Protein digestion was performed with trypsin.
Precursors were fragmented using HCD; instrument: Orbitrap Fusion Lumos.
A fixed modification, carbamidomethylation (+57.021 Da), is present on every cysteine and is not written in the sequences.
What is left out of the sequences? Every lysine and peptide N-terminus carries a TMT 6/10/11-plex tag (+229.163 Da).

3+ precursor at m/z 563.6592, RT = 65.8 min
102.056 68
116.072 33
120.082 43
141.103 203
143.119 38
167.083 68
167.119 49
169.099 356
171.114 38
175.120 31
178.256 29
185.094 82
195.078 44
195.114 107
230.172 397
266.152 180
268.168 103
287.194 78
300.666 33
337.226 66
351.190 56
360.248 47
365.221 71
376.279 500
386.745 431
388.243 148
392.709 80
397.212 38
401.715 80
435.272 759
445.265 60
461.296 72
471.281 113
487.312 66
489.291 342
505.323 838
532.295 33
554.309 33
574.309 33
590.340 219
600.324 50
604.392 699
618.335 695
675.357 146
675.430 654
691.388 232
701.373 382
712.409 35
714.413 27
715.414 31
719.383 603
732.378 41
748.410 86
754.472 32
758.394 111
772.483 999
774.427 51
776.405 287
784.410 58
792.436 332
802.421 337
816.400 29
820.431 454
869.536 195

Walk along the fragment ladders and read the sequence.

Precursor: m/z 563.6592; charge: 3+; neutral mass: 1687.956 Da.

In the y series, reading runs from the C-terminus and begins at water plus a proton (19.018):
y1 376.279: +357.261 = K(+229.16)
y2 505.323: +129.044 = E
y3 604.392: +99.069 = V
y4 675.430: +71.038 = A
y5 772.483: +97.053 = P
y6 869.536: +97.053 = P
From the last y ion to the whole peptide (MH+): 819.43 = a stretch of undetermined residues

b ladder as read from the N-terminus, with a proton (1.007) as the base:
b1 287.194: +286.187 = G with the terminal +229.16
b2 388.243: +101.049 = T
b3 489.291: +101.048 = T
b4 618.335: +129.044 = E
b5 719.383: +101.048 = T
b6 820.431: +101.048 = T

So the match is GTTETTPPAVEK, and its mass works out to 1687.940 Da.

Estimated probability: 99%
Marked peaks:
m/z 376.279: y1
m/z 505.323: y2
m/z 604.392: y3
m/z 675.430: y4
m/z 772.483: y5
m/z 386.745: y5^2+
m/z 869.536: y6
m/z 435.272: y6^2+
m/z 287.194: b1
m/z 388.243: b2
m/z 489.291: b3
m/z 618.335: b4
m/z 719.383: b5
m/z 820.431: b6
m/z 487.312: y2-H2O
m/z 754.472: y5-H2O
m/z 471.281: b3-H2O
m/z 600.324: b4-H2O
m/z 701.373: b5-H2O
m/z 802.421: b6-H2O
m/z 360.248: a2
m/z 461.296: a3
m/z 590.340: a4
m/z 691.388: a5
m/z 792.436: a6
m/z 141.103: internal PA-CO
m/z 143.119: internal AV-CO
m/z 167.119: internal PP-CO
m/z 169.099: internal PA
m/z 171.114: internal AV
m/z 195.114: internal PP
m/z 266.152: internal PPA
m/z 268.168: internal PAV
m/z 365.221: internal PPAV
m/z 397.212: internal TTPP
m/z 102.056: imm(E)
m/z 230.172: cleaved tag